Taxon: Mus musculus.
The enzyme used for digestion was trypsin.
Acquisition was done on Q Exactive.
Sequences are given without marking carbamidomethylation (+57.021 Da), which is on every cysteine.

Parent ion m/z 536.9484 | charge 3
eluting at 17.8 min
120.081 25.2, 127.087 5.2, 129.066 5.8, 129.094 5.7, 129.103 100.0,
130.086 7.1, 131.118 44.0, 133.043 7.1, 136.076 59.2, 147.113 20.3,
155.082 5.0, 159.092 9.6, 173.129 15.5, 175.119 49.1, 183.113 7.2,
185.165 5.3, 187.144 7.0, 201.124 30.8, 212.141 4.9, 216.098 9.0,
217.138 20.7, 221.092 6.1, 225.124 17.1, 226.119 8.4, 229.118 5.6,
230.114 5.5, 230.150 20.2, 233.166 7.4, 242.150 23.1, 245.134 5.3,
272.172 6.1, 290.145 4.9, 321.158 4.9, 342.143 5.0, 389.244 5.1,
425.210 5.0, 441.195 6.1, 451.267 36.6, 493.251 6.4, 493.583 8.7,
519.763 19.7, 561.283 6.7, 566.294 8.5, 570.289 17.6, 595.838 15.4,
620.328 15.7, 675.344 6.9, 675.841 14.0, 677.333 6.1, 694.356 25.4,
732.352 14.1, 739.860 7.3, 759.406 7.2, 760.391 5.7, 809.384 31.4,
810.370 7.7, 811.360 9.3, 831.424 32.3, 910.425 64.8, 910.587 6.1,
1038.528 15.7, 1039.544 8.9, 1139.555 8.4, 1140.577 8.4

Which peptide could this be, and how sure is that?
LQEVTKTDQDLYR
How sure: confident

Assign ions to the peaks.
175.119 -> y1 +R, 451.267 -> y3 +LY, 566.294 -> y4 +D, 694.356 -> y5 +Q, 809.384 -> y6 +D, 910.425 -> y7 +T, 1038.528 -> y8 +K, 519.763 -> y8++, 1139.555 -> y9 +T, 570.289 -> y9++, 242.150 -> b2 +LQ, 321.158 -> y2-NH3, 677.333 -> y5-NH3, 561.283 -> y9-H2O++, 675.344 -> y11-H2O++, 675.841 -> y11-NH3++, 739.860 -> y12-NH3++, 225.124 -> b2-NH3, 173.129 -> internal VT-CO, 183.113 -> internal VT-H2O, 201.124 -> internal VT, 212.141 -> internal TK-H2O, 229.118 -> internal EV, 230.150 -> internal TK, 136.076 -> imm Y

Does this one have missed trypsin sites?
Missed cleavages: 1; C-terminal to K6.